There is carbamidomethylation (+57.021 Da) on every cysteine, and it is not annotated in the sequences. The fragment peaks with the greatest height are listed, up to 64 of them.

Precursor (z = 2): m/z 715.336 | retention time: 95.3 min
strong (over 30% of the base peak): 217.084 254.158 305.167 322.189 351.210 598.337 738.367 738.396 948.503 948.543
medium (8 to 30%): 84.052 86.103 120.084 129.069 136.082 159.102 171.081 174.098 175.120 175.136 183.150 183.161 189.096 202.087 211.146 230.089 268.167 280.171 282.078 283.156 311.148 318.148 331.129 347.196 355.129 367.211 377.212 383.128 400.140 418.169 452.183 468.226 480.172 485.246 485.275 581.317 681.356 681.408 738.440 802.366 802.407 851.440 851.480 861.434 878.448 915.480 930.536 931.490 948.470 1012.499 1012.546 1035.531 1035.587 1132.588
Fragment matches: 175.120 -> y1, 322.189 -> y2, 485.246 -> y3, 598.337 -> y4, 802.407 -> y6, 915.480 -> y7, 1012.546 -> y8, 217.084 -> b2, 331.129 -> b3, 418.169 -> b4, 305.167 -> y2-NH3, 468.226 -> y3-NH3, 581.317 -> y4-NH3, 738.396 -> y6-CH4SO, 851.480 -> y7-CH4SO, 948.543 -> y8-CH4SO, 400.140 -> b4-H2O, 268.167 -> PIG internal, 318.148 -> IGM(+15.99) internal, 120.084 -> imm(F)
Best candidate: TDNSPIGM(+15.99)LYFR (99%)
Modified residues: oxidation on M8; Elemental formula: C63H96N16O20S; Matched intensity: 40%; Bonds covered: 9 of 11; Protein: Zinc protease PqqE (pqqE, O25656); Residues: 163-174; Species: Helicobacter pylori; Precursor neutral mass: 1428.657 Da; Residues the ladder does not order: T1-D2, G7-M8

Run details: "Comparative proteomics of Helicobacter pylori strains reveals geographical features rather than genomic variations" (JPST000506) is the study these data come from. Conditions of this sample: organism: Helicobacter pylori. The proteins underwent trypsin digestion.